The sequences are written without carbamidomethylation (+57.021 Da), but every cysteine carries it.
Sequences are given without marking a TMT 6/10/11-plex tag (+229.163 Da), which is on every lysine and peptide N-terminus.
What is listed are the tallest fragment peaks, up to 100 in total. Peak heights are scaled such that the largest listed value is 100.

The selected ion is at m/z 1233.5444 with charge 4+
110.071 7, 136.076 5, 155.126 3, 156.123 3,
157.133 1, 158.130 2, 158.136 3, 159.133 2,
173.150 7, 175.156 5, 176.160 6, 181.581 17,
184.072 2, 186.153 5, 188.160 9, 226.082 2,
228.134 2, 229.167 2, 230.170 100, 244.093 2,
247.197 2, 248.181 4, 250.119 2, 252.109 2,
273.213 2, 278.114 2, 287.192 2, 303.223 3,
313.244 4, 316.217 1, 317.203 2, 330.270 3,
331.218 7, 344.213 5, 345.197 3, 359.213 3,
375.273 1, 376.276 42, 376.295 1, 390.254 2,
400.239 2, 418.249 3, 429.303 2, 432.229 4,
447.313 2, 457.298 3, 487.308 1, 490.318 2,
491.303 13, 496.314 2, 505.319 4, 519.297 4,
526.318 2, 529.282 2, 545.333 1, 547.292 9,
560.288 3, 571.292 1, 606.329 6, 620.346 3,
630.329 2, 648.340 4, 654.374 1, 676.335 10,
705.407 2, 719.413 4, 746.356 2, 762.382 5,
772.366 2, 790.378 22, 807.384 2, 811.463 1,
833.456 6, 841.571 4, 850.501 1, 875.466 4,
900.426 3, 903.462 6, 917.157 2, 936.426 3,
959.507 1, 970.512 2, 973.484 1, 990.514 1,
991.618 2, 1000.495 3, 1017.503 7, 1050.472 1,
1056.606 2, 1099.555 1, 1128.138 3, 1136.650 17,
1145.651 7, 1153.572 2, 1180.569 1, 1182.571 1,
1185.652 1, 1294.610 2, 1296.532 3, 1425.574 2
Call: TSEENINYNS(+79.97)NNS(+79.97)NENS(+79.97)VQDKKS(+79.97)VEEHNIDDK
Probability: 85%
Lower-ranked matches: another sequence or form (confidence 15%)
Mods: phosphorylation on S10, phosphorylation on S13, phosphorylation on S17 and phosphorylation on S23; Theoretical neutral mass: 4930.1433 Da; Matched intensity: 57%; Cleavages seen: 16 of 31; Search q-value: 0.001; Protein match: RNA-binding protein musashi, putative (PF3D7_0916700, Q8I2Y5); Location: 2-33; Protein's organism: Plasmodium falciparum; Observed mass: 4930.148 Da
Annotation: 110.07 [imm(H)], 136.08 [imm(Y)], 230.17 [whole tag], 303.22 [a1+], 331.22 [b1+], 376.28 [y1+], 390.25 [a2+], 400.24 [b2-H2O+], 418.25 [b2+], 491.30 [y2+], 519.30 [a3+], 529.28 [b3-H2O+], 547.29 [b3+], 606.33 [y3+], 648.34 [a4+], 676.34 [b4+], 719.41 [y4+], 762.38 [a5+], 772.37 [b5-H2O+], 790.38 [b5+], 833.46 [y5+], 875.47 [a6+], 903.46 [b6+], 970.51 [y6+], 1017.50 [b7+], 1099.56 [y7+], 1180.57 [b8+], 1294.61 [b9+]

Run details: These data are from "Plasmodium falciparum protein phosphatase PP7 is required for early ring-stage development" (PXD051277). Organism(s): Plasmodium falciparum 3D7. Experimental condition: strain: 3D7 DiCre PP7-HA:loxP; material: schizonts (saponin-lysed parasite pellet); medium: RPMI 1640 with Albumax II in human erythrocytes; extract: SMOAC phosphopeptide enrichment, basic reversed-phase fractionation; tmt channels: vehicle (DMSO) vs rapamycin-induced PP7 disruption, 5 each; fraction: fraction 4. Enzyme: trypsin. Mass spectrometer Orbitrap Eclipse, fragmentation HCD.